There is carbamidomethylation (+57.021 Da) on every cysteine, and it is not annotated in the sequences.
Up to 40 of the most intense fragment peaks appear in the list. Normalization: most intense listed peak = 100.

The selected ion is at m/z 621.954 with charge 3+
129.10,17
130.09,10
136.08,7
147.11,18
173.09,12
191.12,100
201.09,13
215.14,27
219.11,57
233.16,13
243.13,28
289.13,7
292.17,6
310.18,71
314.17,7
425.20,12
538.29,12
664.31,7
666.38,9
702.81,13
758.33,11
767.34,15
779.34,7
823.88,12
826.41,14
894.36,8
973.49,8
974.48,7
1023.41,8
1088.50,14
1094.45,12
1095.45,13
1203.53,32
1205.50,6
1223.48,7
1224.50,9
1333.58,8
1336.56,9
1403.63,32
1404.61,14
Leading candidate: AFLEAEDDFCKLDYK (0.99)
PTMs: only the fixed ones | Theoretical neutral mass: 1862.8397 Da | From protein: Dipeptidyl peptidase 3 (SMACR_04358, A0A8S9A2N1) | Stretches of unproven order: A1-F2, L3-E6, D8-F9
Peaks accounted for:
  147.11 y1
  310.18 y2
  425.20 y3
  538.29 y4
  666.38 y5
  826.41 y6
  1088.50 y8
  1203.53 y9
  219.11 b2
  130.09 y1-NH3
  292.17 y2-H2O
  758.33 b7-H2O
  191.12 a2
  173.09 internal-EA-CO
  201.09 internal-EA
  215.14 internal-LE-CO
  243.13 internal-LE
  289.13 internal-CK
  314.17 internal-LEA
  136.08 imm Y

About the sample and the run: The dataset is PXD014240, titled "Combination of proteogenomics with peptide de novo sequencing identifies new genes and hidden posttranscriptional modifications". Taxonomy: Sordaria macrospora. Enzyme used for proteolysis: trypsin.